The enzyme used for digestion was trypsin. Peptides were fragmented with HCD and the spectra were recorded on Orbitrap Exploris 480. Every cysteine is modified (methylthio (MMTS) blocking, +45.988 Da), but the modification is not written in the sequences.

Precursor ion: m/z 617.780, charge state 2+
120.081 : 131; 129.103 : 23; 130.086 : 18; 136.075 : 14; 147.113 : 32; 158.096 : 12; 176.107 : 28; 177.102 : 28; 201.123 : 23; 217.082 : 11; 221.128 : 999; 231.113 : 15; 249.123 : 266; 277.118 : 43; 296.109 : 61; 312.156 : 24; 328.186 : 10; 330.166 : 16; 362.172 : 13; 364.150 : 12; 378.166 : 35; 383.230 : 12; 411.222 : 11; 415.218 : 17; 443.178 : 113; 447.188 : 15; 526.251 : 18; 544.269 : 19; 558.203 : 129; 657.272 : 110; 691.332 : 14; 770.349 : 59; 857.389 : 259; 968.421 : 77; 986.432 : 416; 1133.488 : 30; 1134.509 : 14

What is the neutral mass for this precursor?
The neutral mass is 1233.545 Da, from (m/z − 1.00728) × 2.

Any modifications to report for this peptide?
None to report.

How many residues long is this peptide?
10 residues.

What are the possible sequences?
1. TFESLVDFCK | confident

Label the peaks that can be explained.
221.13 [a2], 986.43 [y8], 249.12 [b2], 857.39 [y7], 120.08 [imm. F], 558.20 [y4], 443.18 [y3], 657.27 [y5], 968.42 [y8-H2O], 296.11 [y2], 277.12 [int FE], 378.17 [b3], 147.11 [y1], 312.16 [int ESL-H2O], 129.10 [y1-H2O], 201.12 [int SL], 130.09 [y1-NH3], 415.22 [int SLVD], 330.17 [int ESL], 447.19 [b4-H2O], 231.11 [b2-H2O], 362.17 [int VDF], 364.15 [int FES], 217.08 [int ES], 328.19 [int LVD]